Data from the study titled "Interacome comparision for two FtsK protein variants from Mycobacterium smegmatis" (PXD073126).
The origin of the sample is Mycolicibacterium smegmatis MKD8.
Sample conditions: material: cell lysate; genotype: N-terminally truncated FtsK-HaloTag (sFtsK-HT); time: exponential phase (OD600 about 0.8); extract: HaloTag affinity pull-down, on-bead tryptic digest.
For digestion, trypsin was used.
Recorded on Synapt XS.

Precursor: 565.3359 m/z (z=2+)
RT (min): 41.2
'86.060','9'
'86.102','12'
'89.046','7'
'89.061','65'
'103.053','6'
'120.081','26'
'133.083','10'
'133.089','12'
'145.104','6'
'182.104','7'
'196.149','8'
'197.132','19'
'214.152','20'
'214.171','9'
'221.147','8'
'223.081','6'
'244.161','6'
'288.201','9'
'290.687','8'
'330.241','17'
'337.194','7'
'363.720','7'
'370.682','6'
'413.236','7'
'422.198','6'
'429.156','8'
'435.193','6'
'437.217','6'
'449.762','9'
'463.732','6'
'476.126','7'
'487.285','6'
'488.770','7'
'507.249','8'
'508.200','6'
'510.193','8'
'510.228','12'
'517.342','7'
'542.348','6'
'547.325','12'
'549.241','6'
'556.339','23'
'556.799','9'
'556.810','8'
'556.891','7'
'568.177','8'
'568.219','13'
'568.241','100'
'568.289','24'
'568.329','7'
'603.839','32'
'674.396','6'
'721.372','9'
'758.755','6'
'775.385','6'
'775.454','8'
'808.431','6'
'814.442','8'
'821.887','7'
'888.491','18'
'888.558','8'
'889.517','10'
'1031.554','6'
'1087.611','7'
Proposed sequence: QILTTGDLLR
Match confidence: 60%
Not ruled out: nothing close
Observed mass: 1128.657 Da
Explained peaks: a2 (214.15), y2 (288.20), parent-NH3^2 (556.81), y6 (674.40)